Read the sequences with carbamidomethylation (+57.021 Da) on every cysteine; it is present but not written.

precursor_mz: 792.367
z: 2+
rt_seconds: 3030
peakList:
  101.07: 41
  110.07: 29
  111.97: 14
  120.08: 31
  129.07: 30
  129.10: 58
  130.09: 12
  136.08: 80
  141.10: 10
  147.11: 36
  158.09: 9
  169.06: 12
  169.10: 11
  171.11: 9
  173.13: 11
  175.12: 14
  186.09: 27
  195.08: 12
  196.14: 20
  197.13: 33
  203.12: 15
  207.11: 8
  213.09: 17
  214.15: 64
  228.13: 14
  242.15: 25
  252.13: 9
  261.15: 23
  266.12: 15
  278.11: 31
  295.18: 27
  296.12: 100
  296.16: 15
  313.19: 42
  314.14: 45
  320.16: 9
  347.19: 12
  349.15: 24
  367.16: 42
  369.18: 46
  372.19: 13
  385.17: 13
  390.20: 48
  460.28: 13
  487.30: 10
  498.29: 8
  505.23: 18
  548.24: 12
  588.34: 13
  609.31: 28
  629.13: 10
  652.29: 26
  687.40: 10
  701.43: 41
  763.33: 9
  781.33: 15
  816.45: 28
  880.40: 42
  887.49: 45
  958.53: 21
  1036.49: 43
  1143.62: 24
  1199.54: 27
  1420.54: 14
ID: DPTAYGVVEFDEGGK
Posterior probability: 99%
Monoisotopic mass: 1582.7151 Da | Share of listed intensity explained: 45% | Cleavages seen: 11 of 14 | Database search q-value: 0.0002
Fragment matches: [(120.08, "imm. F"), (129.10, "y1-H2O"), (130.09, "y1-NH3"), (136.08, "imm. Y"), (147.11, "y1"), (195.08, "b2-H2O"), (213.09, "b2"), (261.15, "y3"), (296.12, "b3-H2O"), (314.14, "b3"), (320.16, "internal YGV"), (367.16, "b4-H2O"), (372.19, "y4-H2O"), (385.17, "b4"), (390.20, "y4"), (505.23, "y5"), (548.24, "b5"), (652.29, "y6"), (763.33, "y7-H2O"), (781.33, "y7"), (880.40, "y8"), (1036.49, "y10"), (1199.54, "y11")]
Another precursor seems to contribute: VMIHQPWGGVQGQAADITIQAR (3+, m/z 792.75): y1 175.12, y4 487.30, y5 588.34, b5 609.31, y6 701.43, y7 816.45, y8 887.49, y9 958.53

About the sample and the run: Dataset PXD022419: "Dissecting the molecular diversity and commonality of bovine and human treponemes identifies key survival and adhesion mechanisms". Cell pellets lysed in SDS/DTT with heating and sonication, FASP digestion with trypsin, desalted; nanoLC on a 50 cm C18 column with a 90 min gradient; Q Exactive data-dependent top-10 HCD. Sample details: organism: Treponema pedis; material: cell pellet. Proteins were subjected to digestion with trypsin. What were the spectra measured on? Q Exactive.